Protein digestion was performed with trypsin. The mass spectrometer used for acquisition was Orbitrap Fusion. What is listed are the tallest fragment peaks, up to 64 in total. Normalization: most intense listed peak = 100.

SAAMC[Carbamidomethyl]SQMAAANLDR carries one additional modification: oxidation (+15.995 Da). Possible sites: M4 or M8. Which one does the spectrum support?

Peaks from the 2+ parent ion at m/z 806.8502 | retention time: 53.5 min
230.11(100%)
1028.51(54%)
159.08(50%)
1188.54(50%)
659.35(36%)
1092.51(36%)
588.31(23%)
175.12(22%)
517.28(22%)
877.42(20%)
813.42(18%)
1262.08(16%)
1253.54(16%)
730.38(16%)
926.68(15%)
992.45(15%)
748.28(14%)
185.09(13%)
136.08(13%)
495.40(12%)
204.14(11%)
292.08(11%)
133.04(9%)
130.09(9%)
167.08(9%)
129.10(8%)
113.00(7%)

The modification is located at M8, i.e. SAAMC[Carbamidomethyl]SQM[Oxidation]AAANLDR. M8, not M4, is consistent with y8 at 877.42 and y10 at 1092.51.

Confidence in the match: 0.99
Explained peaks: Imm-C(cam) = 133.04, b2 = 159.08, y1 = 175.12, b3 = 230.11, internal-MC[Carbamidomethyl] = 292.08, y4 = 517.28, y5 = 588.31, y6 = 659.35, y7 = 730.38, y8-CH4SO = 813.42, y8 = 877.42, y10-CH4SO = 1028.51, y10 = 1092.51, y11-CH4SO = 1188.54